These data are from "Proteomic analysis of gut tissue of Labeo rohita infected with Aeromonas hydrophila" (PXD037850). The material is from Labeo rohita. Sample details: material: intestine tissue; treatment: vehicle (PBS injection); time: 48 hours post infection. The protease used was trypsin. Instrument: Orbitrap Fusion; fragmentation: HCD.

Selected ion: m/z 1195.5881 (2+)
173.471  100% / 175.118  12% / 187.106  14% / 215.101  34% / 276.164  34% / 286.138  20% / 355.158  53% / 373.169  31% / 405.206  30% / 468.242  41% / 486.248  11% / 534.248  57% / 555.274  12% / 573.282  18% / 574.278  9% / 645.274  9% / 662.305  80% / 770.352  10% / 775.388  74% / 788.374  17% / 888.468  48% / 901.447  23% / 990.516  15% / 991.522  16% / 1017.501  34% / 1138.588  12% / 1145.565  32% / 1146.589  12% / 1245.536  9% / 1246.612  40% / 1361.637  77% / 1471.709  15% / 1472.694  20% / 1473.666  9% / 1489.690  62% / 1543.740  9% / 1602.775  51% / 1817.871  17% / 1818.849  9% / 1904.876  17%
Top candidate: DVASLSSQLQDTQELLAE(+57.02)ETR
ID confidence: tentative, 50%
Other contenders: none close
Measured neutral mass: 2389.162 Da
Assignments:
173.471  100% [?] / 175.118  12% [y1+] / 187.106  14% [a2+] / 215.101  34% [b2+] / 276.164  34% [y2+] / 286.138  20% [b3+] / 355.158  53% [b4-H2O+] / 373.169  31% [b4+] / 405.206  30% [y3+] / 468.242  41% [b5-H2O+] / 486.248  11% [b5+] / 534.248  57% [?] / 555.274  12% [b6-H2O+] / 573.282  18% [b6+] / 574.278  9% [?] / 645.274  9% [y5-NH3+] / 662.305  80% [y5+] / 770.352  10% [b8-H2O+] / 775.388  74% [y6+] / 788.374  17% [b8+] / 888.468  48% [y7+] / 901.447  23% [b9+] / 990.516  15% [?] / 991.522  16% [?] / 1017.501  34% [y8+] / 1138.588  12% [?] / 1145.565  32% [y9+] / 1146.589  12% [?] / 1245.536  9% [?] / 1246.612  40% [y10+] / 1361.637  77% [y11+] / 1471.709  15% [y12-H2O+] / 1472.694  20% [y12-NH3+] / 1473.666  9% [?] / 1489.690  62% [y12+] / 1543.740  9% [?] / 1602.775  51% [y13+] / 1817.871  17% [y15+] / 1818.849  9% [?] / 1904.876  17% [y16+]